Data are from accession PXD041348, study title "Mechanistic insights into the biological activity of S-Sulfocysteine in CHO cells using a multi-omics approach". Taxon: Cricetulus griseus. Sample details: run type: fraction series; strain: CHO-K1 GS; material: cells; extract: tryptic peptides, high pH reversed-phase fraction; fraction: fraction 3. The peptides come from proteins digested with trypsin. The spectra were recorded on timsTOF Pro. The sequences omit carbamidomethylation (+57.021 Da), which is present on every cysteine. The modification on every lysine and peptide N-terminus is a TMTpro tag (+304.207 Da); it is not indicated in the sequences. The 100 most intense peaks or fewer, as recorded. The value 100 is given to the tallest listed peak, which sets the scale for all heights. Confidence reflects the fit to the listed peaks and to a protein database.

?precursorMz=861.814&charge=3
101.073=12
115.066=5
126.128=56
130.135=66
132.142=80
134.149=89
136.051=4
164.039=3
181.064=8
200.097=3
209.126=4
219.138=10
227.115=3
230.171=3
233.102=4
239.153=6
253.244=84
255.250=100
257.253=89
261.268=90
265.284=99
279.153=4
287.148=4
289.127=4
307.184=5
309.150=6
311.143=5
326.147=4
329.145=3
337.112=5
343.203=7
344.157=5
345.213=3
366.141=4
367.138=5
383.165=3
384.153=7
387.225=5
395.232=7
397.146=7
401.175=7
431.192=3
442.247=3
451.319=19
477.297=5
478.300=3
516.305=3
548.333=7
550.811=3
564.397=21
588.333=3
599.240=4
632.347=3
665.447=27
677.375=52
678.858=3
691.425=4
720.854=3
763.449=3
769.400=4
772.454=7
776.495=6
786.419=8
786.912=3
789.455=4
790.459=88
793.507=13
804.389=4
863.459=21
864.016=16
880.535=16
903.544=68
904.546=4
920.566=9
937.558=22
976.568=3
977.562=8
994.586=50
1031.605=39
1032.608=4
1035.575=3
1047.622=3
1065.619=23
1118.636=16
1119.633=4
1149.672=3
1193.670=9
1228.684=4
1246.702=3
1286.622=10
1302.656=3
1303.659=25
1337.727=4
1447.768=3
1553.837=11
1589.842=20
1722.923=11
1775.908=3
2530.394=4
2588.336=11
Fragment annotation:
y1 +K: 451.319
y2 +L: 564.397
y3 +T: 665.447
y4 +Q: 793.507
y5 +S: 880.535
y6 +G: 937.558
y7 +G: 994.586
y8 +A: 1065.619
y9 +Q: 1193.670
y11 +GS: 1337.727
b2 +TA: 477.297
b3 +A: 548.333
b4 +E: 677.375
b5 +L: 790.459
b6 +L: 903.544
b7 +Q: 1031.605
b8 +S: 1118.636
b9 +Q: 1246.702
b13: 1589.842
y7-H2O: 976.568
y7-NH3: 977.562
y8-H2O: 1047.622
y9-H2O++: 588.333
y10-NH3++: 632.347
y12-H2O: 1447.768
b5-H2O: 772.454
b9-H2O: 1228.684
QSQ-H2O internal: 326.147
QSQ internal: 344.157
QSQG internal: 401.175
reporter ion: 126.128
reporter ion: 130.135
reporter ion: 132.142
reporter ion: 134.149
b2 M+1: 478.300
b6 M+1: 904.546
b7 M+1: 1032.608
b8 M+1: 1119.633
ID: TAAELLQSQGSQAGGSQTLK (prob. 0.99)
Formula: C97[13C]14H189N27[15N]4O38; Calculated monoisotopic mass: 2582.4161 Da; Intensity explained: 52%; Backbone bonds with an ion: 17 of 19; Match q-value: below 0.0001; Source protein: Septin (Septin6, A0A9J7K1X3); Residues: 401-420; Taxon: Cricetulus griseus; Neutral mass: 2582.420 Da